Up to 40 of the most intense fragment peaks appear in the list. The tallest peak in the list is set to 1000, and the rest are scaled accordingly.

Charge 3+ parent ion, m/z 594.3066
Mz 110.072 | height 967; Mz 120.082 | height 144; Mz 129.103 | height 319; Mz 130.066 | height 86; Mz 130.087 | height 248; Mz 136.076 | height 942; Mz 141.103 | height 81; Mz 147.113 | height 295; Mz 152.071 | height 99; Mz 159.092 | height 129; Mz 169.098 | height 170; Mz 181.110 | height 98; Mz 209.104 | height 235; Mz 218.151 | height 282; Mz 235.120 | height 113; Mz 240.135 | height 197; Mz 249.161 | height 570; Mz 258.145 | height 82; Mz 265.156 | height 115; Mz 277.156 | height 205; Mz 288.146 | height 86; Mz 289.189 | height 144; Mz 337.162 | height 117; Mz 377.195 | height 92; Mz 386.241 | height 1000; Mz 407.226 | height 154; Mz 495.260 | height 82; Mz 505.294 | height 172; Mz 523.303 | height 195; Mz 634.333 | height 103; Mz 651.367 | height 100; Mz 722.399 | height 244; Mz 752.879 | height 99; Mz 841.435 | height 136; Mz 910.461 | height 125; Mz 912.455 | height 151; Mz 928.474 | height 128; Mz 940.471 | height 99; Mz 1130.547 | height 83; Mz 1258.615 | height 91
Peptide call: YLAH[Carbamidomethyl]WLSMAQHPAAK
Chance of being right: 0.70
Alternative assignments: nothing close
Observed mass: 1779.898 Da
Fragment assignments: H immonium 110.072, y1-H2O 129.103, y1-NH3 130.087, Y immonium 136.076, int. PA-CO 141.103, y1 147.113, W immonium 159.092, int. PA 169.098, y2 218.151, int. HP 235.120, int. PAA 240.135, a2 249.161, b2 277.156, y3 289.189, int. AQH 337.162, int. HPAA 377.195, y4 386.241, y5 523.303, y6-NH3 634.333, y6 651.367, y7 722.399, y13++ 752.879, b6 841.435, b7-H2O 910.461, b7 928.474, y9 940.471, b9 1130.547, b10 1258.615

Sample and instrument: The analysed material came from Homo sapiens. Digestion: trypsin. Acquisition details: instrument Q Exactive, fragmentation HCD.